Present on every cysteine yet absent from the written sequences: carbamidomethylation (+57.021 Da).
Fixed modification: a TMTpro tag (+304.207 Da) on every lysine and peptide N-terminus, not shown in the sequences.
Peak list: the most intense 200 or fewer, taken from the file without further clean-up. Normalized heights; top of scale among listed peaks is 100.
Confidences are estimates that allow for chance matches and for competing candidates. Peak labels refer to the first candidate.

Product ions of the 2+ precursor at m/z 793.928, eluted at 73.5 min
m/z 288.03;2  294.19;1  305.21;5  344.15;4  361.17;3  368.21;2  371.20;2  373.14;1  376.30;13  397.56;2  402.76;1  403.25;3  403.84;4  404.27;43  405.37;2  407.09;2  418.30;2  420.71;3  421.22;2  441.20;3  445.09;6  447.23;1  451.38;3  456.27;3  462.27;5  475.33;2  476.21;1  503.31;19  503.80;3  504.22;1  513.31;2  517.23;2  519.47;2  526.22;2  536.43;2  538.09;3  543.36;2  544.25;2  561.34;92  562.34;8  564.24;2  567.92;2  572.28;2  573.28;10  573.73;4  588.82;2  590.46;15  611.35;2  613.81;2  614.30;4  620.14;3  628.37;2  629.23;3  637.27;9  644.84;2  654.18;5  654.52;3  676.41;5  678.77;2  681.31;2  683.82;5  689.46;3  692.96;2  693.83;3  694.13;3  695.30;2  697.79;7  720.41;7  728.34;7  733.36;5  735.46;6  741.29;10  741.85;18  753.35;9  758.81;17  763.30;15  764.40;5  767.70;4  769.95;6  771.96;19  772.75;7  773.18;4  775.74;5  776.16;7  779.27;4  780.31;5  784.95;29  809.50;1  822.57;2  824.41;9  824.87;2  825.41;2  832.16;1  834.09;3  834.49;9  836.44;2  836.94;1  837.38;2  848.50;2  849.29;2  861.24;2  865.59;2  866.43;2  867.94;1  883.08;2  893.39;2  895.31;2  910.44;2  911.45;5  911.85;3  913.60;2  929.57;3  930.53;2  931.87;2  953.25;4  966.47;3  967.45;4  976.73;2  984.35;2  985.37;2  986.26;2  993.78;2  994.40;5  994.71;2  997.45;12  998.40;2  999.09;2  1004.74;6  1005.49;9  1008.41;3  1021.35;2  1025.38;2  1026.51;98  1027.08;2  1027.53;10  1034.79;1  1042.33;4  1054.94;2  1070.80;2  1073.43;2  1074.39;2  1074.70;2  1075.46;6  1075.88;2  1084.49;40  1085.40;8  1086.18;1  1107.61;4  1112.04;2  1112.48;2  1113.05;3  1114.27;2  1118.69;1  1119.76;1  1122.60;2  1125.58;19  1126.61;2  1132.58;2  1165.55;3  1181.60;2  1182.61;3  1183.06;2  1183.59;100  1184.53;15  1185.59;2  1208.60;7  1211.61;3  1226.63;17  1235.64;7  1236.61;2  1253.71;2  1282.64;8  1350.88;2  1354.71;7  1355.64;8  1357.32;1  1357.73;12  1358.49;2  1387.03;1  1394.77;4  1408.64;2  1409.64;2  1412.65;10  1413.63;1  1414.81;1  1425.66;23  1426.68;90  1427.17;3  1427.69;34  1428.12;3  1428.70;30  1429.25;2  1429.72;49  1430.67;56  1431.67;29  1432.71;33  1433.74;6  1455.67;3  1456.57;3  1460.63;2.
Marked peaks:
m/z 361.17: y2
m/z 462.27: y3
m/z 561.34: y4
m/z 676.41: y5
m/z 763.30: y6
m/z 834.49: y7
m/z 997.45: y8
m/z 1084.49: y9
m/z 1183.59: y10
m/z 404.27: b1
m/z 503.31: b2
m/z 590.46: b3
m/z 753.35: b4
m/z 824.41: b5
m/z 911.45: b6
m/z 1026.51: b7
m/z 1125.58: b8
m/z 1226.63: b9
m/z 1412.65: b10
m/z 344.15: y2-NH3
m/z 1165.55: y10-H2O
m/z 572.28: b3-H2O
m/z 735.46: b4-H2O
m/z 1107.61: b8-H2O
m/z 1208.60: b9-H2O
m/z 1394.77: b10-H2O
m/z 376.30: a1
m/z 475.33: a2
m/z 784.95: precursor-H2O^2+
m/z 405.37: b1 isotope
m/z 764.40: y6 isotope
m/z 998.40: y8 isotope
m/z 1085.40: y9 isotope
m/z 1126.61: b8 isotope
m/z 1184.53: y10 isotope
m/z 1413.63: b10 isotope
Possible sequences:
1. VVSYASDVTWR (confidence 99%)
PTMs: only the fixed ones
Formula: C66[13C]7H112N16[15N]2O21
Matched intensity: 42%
Backbone bonds with an ion: 10 of 10
From protein: Bifunctional uridylyltransferase/uridylyl-removing enzyme (glnD, A0A291QGY9)
Location: 280-290
Neutral mass: 1585.841 Da

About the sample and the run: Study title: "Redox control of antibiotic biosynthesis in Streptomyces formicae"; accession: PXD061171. This sample is of Streptomyces formicae origin. Sample conditions: material: whole-cell biomass; medium: SFM agar; time: 5 days growth. Digest: trypsin. Measured on Orbitrap Eclipse (CID). MS2 resolution: low (0.5 m/z tolerance).